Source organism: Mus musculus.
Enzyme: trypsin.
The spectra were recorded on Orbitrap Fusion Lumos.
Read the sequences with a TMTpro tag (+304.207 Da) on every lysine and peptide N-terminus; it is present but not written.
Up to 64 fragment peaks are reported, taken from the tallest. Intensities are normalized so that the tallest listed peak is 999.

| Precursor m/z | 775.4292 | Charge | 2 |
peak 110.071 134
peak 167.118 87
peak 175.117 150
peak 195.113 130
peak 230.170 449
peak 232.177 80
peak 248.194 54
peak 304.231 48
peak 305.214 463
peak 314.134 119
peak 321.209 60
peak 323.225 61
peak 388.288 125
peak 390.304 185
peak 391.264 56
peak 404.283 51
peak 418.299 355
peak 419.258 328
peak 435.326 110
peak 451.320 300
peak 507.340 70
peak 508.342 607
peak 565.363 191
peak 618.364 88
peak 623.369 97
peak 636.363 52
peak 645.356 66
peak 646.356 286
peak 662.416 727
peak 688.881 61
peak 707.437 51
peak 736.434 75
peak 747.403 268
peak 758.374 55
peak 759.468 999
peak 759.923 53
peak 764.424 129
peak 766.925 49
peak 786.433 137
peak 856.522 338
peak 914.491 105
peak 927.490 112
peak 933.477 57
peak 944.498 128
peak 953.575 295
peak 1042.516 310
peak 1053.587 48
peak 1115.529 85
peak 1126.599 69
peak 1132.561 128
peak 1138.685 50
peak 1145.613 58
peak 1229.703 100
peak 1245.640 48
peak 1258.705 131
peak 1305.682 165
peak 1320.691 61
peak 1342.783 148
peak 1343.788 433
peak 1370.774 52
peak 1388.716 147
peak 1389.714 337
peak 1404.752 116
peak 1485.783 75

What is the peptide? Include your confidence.
IAM[+15.9949]DQYGK, good

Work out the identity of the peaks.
[(451.320, "y1 +K"), (508.342, "y2 +G"), (914.491, "y5 +DQY"), (1132.561, "y7 +AM[+15.9949]"), (418.299, "b1 +I"), (1042.516, "b6"), (1115.529, "y7-NH3"), (618.364, "b3-H2O"), (390.304, "a1"), (305.214, "cleaved tag")]

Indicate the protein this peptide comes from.
DnaJ heat shock protein family (Hsp40) member C13 (Dnajc13, D4AFX7), residues 686 to 693.

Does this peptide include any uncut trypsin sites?
Zero.

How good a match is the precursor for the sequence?
The mass error is -1.8 ppm, as the calculated m/z is 775.4306.

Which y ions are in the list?
y1, y2, y5 and y7.